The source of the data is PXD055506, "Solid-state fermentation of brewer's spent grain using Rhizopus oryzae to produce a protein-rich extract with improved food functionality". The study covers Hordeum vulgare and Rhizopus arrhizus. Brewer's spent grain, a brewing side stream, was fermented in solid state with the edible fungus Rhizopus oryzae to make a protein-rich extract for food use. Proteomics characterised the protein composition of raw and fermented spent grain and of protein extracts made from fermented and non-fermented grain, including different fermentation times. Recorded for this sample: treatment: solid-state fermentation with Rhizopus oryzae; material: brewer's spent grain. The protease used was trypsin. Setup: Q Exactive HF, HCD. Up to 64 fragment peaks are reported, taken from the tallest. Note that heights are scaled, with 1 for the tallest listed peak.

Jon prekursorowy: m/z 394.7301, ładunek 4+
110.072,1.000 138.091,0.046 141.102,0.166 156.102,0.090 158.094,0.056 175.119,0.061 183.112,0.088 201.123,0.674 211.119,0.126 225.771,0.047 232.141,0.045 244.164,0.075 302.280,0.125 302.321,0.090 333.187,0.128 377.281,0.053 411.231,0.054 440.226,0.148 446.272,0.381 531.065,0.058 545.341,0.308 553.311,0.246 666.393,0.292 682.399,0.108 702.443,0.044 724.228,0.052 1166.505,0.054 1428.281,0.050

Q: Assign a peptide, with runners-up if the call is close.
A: DLARPDLIHVLTGR, probability 99%

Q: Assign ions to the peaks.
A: imm H 110.072 | a2+ 201.123 | y4+ 446.272 | y5+ 545.341 | b5+ 553.311 | internal ARPD 440.226 | y3+ 333.187 | y6+ 682.399 | y1+ 175.119 | y1-NH3+ 158.094 | y2+ 232.141

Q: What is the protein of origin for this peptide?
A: fumarate reductase (NADH) (G6F51_007748, A0A9P7C9L2, Rhizopus oryzae), residues 81 to 94 (not unique: other genes encoding it, 1).

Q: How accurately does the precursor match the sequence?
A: Theory gives m/z 394.7296; the error is then +1.3 ppm.

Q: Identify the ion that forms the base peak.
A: m/z 110.072 is due to imm H, that is, the immonium ion of histidine.